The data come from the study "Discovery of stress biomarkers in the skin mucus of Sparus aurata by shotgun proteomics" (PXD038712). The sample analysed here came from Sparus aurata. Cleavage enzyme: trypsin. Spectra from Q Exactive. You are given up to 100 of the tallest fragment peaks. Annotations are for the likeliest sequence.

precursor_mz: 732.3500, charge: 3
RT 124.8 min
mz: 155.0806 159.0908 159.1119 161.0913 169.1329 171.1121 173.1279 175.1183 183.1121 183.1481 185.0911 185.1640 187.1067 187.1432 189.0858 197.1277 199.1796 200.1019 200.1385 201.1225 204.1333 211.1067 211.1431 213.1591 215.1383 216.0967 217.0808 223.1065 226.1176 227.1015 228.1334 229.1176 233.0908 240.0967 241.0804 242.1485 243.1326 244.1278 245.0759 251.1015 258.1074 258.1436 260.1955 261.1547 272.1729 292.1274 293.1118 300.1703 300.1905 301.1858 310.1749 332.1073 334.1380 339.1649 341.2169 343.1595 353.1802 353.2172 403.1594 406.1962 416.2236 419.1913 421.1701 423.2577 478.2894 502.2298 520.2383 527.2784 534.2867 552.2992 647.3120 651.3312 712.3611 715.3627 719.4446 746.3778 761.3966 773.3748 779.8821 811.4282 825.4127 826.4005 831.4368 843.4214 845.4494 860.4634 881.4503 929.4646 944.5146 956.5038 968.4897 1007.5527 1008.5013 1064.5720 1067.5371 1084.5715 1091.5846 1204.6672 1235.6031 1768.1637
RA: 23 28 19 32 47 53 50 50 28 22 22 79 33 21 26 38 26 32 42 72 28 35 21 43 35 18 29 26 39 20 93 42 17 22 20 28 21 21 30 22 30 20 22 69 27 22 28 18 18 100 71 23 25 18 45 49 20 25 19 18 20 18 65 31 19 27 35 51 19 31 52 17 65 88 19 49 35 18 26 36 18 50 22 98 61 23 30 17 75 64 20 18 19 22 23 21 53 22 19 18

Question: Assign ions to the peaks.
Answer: 310.1749 (y2 +YK) | 423.2577 (y3 +I) | 552.2992 (y4 +E) | 715.3627 (y5 +Y) | 843.4214 (y6 +Q) | 956.5038 (y7 +I) | 1084.5715 (y8 +Q) | 189.0858 (b2 +TS) | 651.3312 (b6) | 534.2867 (y4-H2O) | 825.4127 (y6-H2O) | 826.4005 (y6-NH3) | 1067.5371 (y8-NH3) | 334.1380 (b3-H2O) | 421.1701 (b4-H2O) | 520.2383 (b5-H2O) | 161.0913 (a2) | 300.1905 (internal SVL) | 332.1073 (internal SDE) | 406.1962 (internal YEI)

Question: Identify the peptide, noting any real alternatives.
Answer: TSYSVLSDEEQIQYEIYK 0.99

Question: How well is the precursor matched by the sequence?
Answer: Compared with the calculated m/z (732.3512), the error amounts to -1.6 ppm.

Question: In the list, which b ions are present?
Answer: b2 and b6.